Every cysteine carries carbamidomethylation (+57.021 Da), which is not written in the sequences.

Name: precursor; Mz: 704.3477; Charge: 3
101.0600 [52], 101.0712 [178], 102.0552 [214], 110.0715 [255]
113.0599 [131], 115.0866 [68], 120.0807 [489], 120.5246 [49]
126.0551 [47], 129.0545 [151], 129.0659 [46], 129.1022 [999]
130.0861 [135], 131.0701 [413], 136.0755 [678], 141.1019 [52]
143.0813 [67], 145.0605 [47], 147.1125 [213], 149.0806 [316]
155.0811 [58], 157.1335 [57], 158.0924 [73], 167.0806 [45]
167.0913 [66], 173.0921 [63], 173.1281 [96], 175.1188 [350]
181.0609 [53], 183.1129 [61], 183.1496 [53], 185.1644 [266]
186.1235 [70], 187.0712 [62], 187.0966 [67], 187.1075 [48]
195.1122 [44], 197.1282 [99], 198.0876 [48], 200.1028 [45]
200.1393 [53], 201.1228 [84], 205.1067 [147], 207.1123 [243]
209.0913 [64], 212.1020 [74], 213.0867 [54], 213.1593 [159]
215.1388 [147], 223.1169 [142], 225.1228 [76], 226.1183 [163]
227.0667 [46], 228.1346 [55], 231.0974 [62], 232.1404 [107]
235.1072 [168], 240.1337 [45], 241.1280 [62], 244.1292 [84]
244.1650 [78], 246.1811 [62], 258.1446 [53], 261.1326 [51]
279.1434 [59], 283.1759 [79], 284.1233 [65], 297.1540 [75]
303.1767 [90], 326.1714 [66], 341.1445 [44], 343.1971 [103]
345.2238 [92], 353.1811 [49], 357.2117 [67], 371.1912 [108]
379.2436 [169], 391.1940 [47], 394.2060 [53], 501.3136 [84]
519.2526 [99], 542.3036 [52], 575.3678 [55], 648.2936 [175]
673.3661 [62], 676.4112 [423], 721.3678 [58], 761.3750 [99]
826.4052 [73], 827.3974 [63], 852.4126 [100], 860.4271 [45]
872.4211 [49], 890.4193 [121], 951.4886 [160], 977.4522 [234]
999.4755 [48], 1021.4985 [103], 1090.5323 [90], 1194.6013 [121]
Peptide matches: {"VRDKYETELSELEQSER": 0.99}
Elemental formula: C88H143N25O35
Mass error: +1.6 ppm
Intensity explained: 28%
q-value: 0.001
Source protein: Centrosomal protein of 131 kDa (Cep131, Q62036)
Residues: 906-922
Protein's organism: Mus musculus
Measured neutral mass: 2110.021 Da
Stretches of unproven order: V1-E8, S15-E16
Interpreted peaks:
immonium Q	101.0712
immonium E	102.0552
b2-NH3++	120.0807
immonium Y	136.0755
y1-NH3	158.0924
y1	175.1188
y3-H2O++	187.0966
int(LEQ-H2O)	353.1811
int(LEQ)	371.1912
y3	391.1940
y4	519.2526
y5	648.2936
y6	761.3750
b14-NH3++	852.4126
y7-H2O	872.4211
y7	890.4193
y8	977.4522
b8	1021.4985
y9	1090.5323

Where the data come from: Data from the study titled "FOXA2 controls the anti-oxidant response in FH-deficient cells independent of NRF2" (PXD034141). Sampled organism(s): Mus musculus. Recorded for this sample: strain: Fh1-/- clone 1 cell line; material: cells; genotype: Fh1 knockout; time: 48 hours culture; extract: RIME immunoprecipitation, on-bead tryptic digest. Cleaved with trypsin. Fragmentation was carried out by HCD, with Q Exactive HF as the instrument.